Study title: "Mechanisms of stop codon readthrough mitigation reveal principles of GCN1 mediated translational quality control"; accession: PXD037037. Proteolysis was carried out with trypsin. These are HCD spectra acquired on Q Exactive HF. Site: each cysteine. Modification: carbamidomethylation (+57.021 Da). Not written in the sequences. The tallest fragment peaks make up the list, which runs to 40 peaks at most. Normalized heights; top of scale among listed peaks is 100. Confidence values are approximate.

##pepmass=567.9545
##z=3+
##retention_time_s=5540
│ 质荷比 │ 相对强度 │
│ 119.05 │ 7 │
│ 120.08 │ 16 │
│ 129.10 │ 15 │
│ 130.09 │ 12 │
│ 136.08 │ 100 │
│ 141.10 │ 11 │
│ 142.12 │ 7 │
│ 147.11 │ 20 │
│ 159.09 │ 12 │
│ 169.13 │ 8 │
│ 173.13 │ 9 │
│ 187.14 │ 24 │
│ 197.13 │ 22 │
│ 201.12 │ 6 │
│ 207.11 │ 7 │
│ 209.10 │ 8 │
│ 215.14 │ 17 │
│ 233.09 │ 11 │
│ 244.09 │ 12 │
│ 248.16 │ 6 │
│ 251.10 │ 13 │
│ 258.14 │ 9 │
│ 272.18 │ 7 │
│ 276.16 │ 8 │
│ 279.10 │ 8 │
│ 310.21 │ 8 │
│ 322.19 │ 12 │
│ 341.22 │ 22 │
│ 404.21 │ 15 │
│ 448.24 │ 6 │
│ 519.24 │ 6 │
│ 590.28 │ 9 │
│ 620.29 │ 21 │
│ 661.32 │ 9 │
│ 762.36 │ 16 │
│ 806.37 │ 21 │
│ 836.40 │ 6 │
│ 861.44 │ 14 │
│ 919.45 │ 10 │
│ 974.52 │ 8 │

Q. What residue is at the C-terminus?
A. Lysine [K].

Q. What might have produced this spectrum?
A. YDQIAHLVTAADGAEK
Confidence in the match: 0.99
Could also be: none found

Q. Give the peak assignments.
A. 129.10 is y1-H2O; 130.09 is y1-NH3; 136.08 is immonium Y; 147.11 is y1; 173.13 is internal-VT-CO; 201.12 is internal-VT; 209.10 is internal-AH; 244.09 is internal-DQ; 251.10 is a2; 258.14 is y2-H2O; 279.10 is b2; 322.19 is internal-IAH; 404.21 is y4; 519.24 is y5; 590.28 is y6; 661.32 is y7; 762.36 is y8; 861.44 is y9; 974.52 is y10

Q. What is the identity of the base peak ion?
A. m/z 136.08 is identified as immonium Y, representing the immonium ion of tyrosine.

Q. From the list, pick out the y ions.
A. y1, y4, y5, y6, y7, y8, y9 and y10.

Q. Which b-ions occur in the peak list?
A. b2.

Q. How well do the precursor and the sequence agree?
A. Expected m/z 567.9529; deviation +2.8 ppm.